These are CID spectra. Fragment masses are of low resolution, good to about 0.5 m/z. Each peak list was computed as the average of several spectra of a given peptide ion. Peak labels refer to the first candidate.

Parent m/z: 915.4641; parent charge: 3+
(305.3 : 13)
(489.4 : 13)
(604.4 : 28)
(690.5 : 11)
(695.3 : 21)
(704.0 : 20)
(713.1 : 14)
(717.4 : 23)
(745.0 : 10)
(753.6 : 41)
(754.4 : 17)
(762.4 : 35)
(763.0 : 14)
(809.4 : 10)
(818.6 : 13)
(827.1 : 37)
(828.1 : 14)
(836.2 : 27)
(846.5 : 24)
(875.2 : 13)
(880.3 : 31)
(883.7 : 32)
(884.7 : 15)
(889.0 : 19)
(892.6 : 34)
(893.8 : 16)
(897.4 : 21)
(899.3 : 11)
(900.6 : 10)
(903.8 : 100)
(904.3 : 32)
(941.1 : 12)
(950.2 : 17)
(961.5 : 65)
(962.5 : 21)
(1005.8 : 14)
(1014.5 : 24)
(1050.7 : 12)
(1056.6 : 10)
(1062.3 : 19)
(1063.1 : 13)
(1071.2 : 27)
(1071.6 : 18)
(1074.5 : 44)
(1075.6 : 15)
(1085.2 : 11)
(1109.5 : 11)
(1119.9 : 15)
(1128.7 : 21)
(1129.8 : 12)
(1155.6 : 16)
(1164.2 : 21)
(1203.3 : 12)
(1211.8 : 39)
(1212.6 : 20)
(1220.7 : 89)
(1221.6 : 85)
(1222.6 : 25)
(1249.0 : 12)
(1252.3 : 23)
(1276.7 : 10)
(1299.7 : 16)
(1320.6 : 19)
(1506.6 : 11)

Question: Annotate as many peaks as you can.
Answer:
305.3 y3 +GTK
489.4 y5 +AI
604.4 y6 +D
717.4 y7 +I
846.5 y8 +E
961.5 y9 +D
1074.5 y10 +I
1320.6 y12 +VF
809.4 y15++ +PSI
1050.7 y19++
1252.3 y23++
713.1 b13++
762.4 b14++ +V
836.2 b15++ +F
892.6 b16++ +I
950.2 b17++ +D
1014.5 b18++ +E
1071.2 b19++ +I
1128.7 b20++ +D
1164.2 b21++ +A
1220.7 b22++ +I
1249.0 b23++ +G
1056.6 y10-H2O
1109.5 b10-H2O
704.0 b13-H2O++
753.6 b14-H2O++
827.1 b15-H2O++
883.7 b16-H2O++
941.1 b17-H2O++
1211.8 b22-H2O++
1299.7 b24++ or y24-H2O++
962.5 y9 13C
1075.6 y10 13C

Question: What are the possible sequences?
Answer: QLFNAAEEHSPSIVFIDEIDAIGTK
P(correct): 0.99
Competing matches: none found

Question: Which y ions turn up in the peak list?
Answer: y3, y5, y6, y7, y8, y9, y10, y12, y15, y19 and y23.

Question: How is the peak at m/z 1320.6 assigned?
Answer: Ion: y12. m/z: 1320.6. Corresponds to the last 12 residues (VFIDEIDAIGTK), charge 1+.

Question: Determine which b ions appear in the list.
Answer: b13, b14, b15, b16, b17, b18, b19, b20, b21, b22 and b23.